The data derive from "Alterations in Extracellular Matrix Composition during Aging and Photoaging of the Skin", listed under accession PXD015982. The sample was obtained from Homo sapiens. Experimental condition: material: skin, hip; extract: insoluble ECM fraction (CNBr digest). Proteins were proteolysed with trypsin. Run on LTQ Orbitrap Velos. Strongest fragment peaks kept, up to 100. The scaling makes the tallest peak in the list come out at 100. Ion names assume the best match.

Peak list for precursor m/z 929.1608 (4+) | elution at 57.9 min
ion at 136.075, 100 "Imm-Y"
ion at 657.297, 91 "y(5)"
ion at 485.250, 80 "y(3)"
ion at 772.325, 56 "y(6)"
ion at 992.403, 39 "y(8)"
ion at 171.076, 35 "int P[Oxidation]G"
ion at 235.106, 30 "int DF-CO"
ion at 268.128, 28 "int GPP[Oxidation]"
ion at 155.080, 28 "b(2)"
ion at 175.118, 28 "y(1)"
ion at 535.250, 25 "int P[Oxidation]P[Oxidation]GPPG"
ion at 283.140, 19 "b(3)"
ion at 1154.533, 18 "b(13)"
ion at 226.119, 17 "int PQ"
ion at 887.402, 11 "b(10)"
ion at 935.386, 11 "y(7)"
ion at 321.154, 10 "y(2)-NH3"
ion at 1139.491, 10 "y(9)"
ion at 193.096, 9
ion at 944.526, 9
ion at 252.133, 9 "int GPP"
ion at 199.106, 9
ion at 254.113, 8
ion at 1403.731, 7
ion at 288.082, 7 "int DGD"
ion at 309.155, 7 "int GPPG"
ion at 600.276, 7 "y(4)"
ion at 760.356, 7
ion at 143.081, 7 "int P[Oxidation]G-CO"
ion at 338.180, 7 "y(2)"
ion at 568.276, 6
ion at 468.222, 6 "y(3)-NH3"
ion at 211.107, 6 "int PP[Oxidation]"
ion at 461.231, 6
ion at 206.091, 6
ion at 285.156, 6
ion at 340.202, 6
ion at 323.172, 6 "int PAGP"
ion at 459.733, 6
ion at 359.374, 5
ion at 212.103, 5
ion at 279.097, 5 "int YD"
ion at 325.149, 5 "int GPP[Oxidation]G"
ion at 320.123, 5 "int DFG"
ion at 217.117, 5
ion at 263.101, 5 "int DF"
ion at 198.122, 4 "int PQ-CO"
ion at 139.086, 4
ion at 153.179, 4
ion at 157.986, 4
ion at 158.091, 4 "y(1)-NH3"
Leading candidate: GPQGHQGPAGPP[Oxidation]GP[Oxidation]P[Oxidation]GPPGPPGVSGGGYDFGYDGDFYR
Match probability: 10%
Also possible: GPQGHQGPAGP[Oxidation]PGPP[Oxidation]GPP[Oxidation]GPPGVSGGGYDFGYDGDFYR - 10%; GPQGHQGPAGP[Oxidation]PGPP[Oxidation]GPPGPP[Oxidation]GVSGGGYDFGYDGDFYR - 10%